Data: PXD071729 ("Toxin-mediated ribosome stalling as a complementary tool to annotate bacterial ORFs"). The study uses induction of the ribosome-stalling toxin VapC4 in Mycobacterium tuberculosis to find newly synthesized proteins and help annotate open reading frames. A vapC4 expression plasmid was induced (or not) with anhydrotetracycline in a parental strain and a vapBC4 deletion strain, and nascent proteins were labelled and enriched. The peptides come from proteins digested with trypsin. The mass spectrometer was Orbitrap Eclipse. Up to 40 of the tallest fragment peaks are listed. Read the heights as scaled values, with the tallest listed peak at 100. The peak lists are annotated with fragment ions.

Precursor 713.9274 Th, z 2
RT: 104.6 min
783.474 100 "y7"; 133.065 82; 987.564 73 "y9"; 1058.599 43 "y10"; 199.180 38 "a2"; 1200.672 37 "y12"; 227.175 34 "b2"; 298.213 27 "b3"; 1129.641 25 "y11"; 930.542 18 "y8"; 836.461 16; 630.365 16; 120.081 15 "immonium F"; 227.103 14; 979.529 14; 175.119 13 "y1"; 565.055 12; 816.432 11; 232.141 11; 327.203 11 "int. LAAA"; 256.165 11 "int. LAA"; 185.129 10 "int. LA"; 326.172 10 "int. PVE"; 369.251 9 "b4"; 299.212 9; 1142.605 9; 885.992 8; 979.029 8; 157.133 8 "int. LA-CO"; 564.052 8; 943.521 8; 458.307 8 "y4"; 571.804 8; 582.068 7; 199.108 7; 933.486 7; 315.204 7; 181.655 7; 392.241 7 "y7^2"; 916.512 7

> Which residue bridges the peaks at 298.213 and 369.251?
Peak-to-peak difference 71.038; matches alanine (A), residue mass 71.037.

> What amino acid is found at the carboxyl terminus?
R, arginine.

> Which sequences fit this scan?
LLAAAGFPVEALVR
Est. probability: 99%
Runners-up: none in contention

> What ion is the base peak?
Peak at m/z 783.474, assigned y7: the last 7 residues (PVEALVR), charge 1+.

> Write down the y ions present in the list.
y1, y4, y7, y8, y9, y10, y11 and y12.